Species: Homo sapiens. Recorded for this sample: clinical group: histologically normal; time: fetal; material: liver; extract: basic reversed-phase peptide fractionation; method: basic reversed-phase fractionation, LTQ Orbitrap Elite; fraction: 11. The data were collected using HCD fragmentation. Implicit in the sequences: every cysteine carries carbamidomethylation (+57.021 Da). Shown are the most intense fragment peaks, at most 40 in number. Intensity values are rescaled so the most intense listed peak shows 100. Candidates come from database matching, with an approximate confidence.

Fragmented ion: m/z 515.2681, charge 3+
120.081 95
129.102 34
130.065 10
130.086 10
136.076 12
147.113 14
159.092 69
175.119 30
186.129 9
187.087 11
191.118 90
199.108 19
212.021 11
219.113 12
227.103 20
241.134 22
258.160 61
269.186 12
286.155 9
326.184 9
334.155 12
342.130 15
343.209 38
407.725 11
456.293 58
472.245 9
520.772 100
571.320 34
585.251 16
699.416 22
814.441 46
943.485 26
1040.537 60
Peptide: AFWVPEDKDIPAR
Conf.: 0.99
Competing matches: none
Modifications: none
Elemental formula: C72H106N18O20
Monoisotopic mass: 1542.7831 Da
Share of listed intensity explained: 86%
Bond coverage: 9 of 12
Protein: Eukaryotic translation initiation factor 3 subunit B (EIF3B, P55884)
Species: Homo sapiens
Neutral mass: 1542.782 Da
Order taken from the database: A1-F2, W3-V4, P11-A12
Fragment annotation: immonium F 120.081, immonium W 159.092, y1 175.119, a2 191.118, int. PE-CO 199.108, b2 219.113, int. PE 227.103, int. WV-CO 258.160, int. WV 286.155, y3-NH3 326.184, int. FW 334.155, int. PED 342.130, y3 343.209, y7++ 407.725, y4 456.293, y8++ 472.245, y9++ 520.772, y5 571.320, int. PEDKD 585.251, y6 699.416, y7 814.441, y8 943.485, y9 1040.537